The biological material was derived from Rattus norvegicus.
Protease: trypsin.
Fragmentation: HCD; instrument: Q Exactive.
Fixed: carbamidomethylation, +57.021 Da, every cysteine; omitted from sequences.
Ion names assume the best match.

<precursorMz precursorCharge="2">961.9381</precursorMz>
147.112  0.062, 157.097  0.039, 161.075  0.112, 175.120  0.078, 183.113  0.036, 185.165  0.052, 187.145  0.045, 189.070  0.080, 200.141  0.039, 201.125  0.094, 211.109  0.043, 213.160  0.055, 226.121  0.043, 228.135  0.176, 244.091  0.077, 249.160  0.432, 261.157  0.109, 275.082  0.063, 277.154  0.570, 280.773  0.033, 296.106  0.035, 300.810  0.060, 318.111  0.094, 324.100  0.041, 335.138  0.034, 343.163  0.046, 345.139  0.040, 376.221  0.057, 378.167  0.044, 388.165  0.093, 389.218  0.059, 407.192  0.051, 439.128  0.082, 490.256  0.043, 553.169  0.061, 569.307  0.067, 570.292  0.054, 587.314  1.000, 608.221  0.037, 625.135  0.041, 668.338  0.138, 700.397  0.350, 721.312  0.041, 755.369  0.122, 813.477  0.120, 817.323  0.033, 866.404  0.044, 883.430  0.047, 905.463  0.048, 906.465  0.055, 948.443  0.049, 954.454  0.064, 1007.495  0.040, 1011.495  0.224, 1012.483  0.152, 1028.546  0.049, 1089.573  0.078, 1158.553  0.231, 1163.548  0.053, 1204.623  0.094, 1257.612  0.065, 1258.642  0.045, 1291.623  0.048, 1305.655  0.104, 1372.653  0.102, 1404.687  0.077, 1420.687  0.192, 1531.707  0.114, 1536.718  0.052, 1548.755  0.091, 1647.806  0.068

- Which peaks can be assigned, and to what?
  1158.553 (y11); 1011.495 (y10); 228.135 (b2); 668.338 (y6); 755.369 (y7); 1372.653 (y13); 388.165 (b3); 439.128 (internal-CYD); 1257.612 (y12); 954.454 (y9); 147.112 (y1); 553.169 (internal-NCYD); 407.192 (y4-NH3); 883.430 (y8); 866.404 (y8-NH3); 378.167 (internal-YDV); 211.109 (b2-NH3); 200.141 (a2)

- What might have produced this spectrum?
  INCYDVFGAQSPFGGYK
Certainty: 0.99